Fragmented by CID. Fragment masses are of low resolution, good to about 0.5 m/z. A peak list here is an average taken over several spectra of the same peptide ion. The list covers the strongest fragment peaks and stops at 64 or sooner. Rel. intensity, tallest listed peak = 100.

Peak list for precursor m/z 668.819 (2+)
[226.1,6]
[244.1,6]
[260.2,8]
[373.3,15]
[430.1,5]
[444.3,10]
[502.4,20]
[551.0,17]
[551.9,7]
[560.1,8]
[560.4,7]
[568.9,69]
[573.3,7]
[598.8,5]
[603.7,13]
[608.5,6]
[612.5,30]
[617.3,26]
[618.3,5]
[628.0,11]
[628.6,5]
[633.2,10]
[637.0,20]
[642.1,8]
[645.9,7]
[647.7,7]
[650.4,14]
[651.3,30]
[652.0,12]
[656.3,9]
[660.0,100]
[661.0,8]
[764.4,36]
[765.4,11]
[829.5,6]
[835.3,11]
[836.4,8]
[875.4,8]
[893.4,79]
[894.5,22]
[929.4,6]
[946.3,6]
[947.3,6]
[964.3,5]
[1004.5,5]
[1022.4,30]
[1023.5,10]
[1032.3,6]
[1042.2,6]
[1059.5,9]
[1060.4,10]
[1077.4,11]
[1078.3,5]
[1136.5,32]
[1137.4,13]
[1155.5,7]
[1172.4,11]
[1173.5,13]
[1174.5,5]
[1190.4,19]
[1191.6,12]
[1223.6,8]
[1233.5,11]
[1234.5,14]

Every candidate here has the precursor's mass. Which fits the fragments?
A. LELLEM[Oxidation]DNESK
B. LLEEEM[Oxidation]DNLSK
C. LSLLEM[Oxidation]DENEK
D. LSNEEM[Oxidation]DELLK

Answer: D
b and y ions matched in the spectrum: 4 for A, 3 for B, 7 for C and 17 for D.

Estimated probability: 99%
Peak assignments: 660.0 precursor-18^2+, 893.4 y7, 568.9 y9^2+, 764.4 y6, 1136.5 y9, 1022.4 y8, 612.5 y10^2+, 617.3 y5, 894.5 y7 isotope, 502.4 y4, 1190.4 b10, 373.3 y3, 1173.5 b10-17, 1137.4 y9 isotope, 1191.6 b10 isotope, 765.4 y6 isotope, 835.3 b7, 1077.4 b9, 1023.5 y8 isotope, 444.3 b4, 1060.4 b9-17, 1059.5 b9-18, 875.4 y7-18, 1223.6 y10, 260.2 y2, 573.3 b5, 946.3 b8-18, 964.3 b8, 1004.5 y8-18, 1174.5 b10-17 isotope, 618.3 y5 isotope, 1078.3 b9 isotope